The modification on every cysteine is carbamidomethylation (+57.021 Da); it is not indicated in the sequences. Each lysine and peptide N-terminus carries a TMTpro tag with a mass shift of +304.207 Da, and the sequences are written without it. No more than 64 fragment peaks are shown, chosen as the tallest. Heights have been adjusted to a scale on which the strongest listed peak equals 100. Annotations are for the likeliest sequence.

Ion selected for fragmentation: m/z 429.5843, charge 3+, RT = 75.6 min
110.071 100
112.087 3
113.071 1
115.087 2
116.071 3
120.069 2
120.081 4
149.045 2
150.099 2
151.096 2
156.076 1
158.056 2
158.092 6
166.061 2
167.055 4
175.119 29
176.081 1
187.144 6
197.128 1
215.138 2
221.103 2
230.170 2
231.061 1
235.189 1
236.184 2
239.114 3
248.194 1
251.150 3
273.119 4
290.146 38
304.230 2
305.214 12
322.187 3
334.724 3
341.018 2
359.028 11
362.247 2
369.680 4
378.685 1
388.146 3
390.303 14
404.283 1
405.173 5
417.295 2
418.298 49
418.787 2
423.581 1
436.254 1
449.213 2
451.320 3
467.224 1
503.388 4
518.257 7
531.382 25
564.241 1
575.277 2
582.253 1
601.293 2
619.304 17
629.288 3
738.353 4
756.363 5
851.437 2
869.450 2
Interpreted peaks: 175.119: y1 +R, 290.146: y2 +D, 405.173: y3 +D, 518.257: y4 +L, 619.304: y5 +T, 756.363: y6 +H, 378.685: y6^2+, 869.450: y7 +I, 418.298: b1 +L, 531.382: b2 +I, 334.724: b3^2+ +H, 158.092: y1-NH3, 273.119: y2-NH3, 388.146: y3-NH3, 601.293: y5-H2O, 738.353: y6-H2O, 369.680: y6-H2O^2+, 851.437: y7-H2O, 390.303: a1, 503.388: a2, 423.581: p-H2O^3+, 187.144: internal-TL-CO, 197.128: internal-TL-H2O, 215.138: internal-TL, 221.103: internal-HT-H2O, 231.061: internal-DD, 239.114: internal-HT, 251.150: internal-IH, 467.224: internal-HTLD, 110.071: Imm-H, 112.087: Imm-R-NH3, 305.214: whole tag
First choice: LIHTLDDR
Probability correct: 99%
PTMs: only the fixed ones | Chemical formula: C50[13C]7H96N14[15N]2O17 | Calculated monoisotopic mass: 1285.7315 Da | Precursor error: -0.3 ppm | Share of listed intensity explained: 83% | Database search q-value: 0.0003 | From protein: Serrate RNA effector molecule homolog (SRRT, Q9BXP5) | Neutral mass: 1285.731 Da

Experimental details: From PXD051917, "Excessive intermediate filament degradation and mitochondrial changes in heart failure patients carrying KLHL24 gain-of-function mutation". Source species: Homo sapiens. Protein digestion was performed with trypsin. MS2 spectra: HCD, acquired on Orbitrap Exploris 480.